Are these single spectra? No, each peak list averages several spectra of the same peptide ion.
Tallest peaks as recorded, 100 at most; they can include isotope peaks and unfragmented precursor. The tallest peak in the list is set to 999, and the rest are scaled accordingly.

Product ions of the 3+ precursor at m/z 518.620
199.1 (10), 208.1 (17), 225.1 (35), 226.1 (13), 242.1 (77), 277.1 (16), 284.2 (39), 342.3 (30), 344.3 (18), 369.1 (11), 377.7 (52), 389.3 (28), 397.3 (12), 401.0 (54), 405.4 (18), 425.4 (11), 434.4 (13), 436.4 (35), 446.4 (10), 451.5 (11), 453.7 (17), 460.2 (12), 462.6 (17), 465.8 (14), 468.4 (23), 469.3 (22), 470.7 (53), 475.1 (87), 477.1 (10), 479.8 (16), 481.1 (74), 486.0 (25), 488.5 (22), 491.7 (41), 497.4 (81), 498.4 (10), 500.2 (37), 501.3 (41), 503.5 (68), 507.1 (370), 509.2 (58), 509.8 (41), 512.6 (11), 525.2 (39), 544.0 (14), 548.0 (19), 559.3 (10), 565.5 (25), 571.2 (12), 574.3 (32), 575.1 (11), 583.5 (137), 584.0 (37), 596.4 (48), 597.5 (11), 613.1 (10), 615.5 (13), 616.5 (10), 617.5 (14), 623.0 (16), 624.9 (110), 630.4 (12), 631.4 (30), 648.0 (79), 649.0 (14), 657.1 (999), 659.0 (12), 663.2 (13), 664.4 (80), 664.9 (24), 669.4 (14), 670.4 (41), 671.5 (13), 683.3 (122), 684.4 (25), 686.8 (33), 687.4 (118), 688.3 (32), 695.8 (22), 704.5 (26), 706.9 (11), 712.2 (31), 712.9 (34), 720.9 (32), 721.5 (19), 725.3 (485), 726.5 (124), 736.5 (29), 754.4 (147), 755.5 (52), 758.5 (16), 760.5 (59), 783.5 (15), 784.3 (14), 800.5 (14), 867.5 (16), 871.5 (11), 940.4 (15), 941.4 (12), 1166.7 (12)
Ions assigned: y2 +HK 284.2, y4 +AL 468.4, y5 +G 525.2, y6 +A 596.4, y7 +S 683.3, y7^2+ 342.3, y8 +A 754.4, y8^2+ 377.7, y12^2+ 583.5, y13^2+ +M(+15.99) 657.1, y14^2+ +Q 720.9, b2 +LQ 242.1, b5 +M(+15.99)AN 574.3, b6 +L 687.4, b8^2+ +LA 436.4, b14^2+ 704.5, y5-H2O 507.1, y14-H2O^3+ 475.1, b2-NH3 225.1, b6-NH3 670.4, y6 isotope 597.5, b6-NH3 isotope 671.5, y7 isotope 684.4, b6 isotope 688.3, y8 isotope 755.5
Best candidate: LQM(+15.99)ANLLASAGALHK (99%)
Matched intensity: 52% | Protein: TPR repeat-containing protein P27G11.02 (SPAP27G11.02, Q9P7N6) | Protein positions: 114-128

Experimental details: Origin (species): Schizosaccharomyces pombe. Which fragmentation method? CID. Fragment tolerance: 0.5 m/z.